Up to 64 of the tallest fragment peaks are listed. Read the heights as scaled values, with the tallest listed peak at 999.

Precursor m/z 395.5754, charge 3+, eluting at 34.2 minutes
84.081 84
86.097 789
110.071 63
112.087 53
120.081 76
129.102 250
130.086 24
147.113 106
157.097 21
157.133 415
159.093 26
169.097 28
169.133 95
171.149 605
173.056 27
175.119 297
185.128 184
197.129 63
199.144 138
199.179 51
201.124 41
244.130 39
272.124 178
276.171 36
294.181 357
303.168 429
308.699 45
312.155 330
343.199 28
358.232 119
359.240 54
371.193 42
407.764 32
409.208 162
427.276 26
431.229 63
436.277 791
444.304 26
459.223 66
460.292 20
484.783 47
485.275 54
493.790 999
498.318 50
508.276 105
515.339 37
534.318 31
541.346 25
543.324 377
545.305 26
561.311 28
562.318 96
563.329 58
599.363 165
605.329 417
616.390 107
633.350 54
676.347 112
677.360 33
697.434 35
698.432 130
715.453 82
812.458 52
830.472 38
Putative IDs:
#1 VVDGVVTALRR (prob. 0.99)
PTMs: none | Precursor mass error: +0.6 ppm | Explained intensity: 66% | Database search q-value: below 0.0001 | Protein: Thioredoxin reductase (RAM_21455, A0A9R0NY33) | Order taken from the database: L9-R10
Fragment ions:
mz,ion
493.790,y9++
436.277,y8++
86.097,Imm-L/I
171.149,a2
157.133,int. AL-CO
543.324,y10++
175.119,y1
129.102,int. GV-CO
185.128,int. AL
272.124,int. VDG
599.363,y5-NH3
199.144,b2
698.432,y6-NH3
358.232,y6++
616.390,y5
715.453,y6
485.275,y9-NH3++
112.087,Imm-R-NH3
498.318,y4-NH3
484.783,y9-H2O++
308.699,y5++
371.193,b4
201.124,int. VT
515.339,y4
407.764,y7++
534.318,y10-H2O++
343.199,a4
173.056,int. DG
444.304,y3
427.276,y3-NH3
157.097,int. GV

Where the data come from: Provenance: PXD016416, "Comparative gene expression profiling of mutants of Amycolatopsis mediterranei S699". Source species: Amycolatopsis mediterranei S699. The sample: material: cells. Proteins were digested with trypsin. The instrument in this experiment was Q Exactive.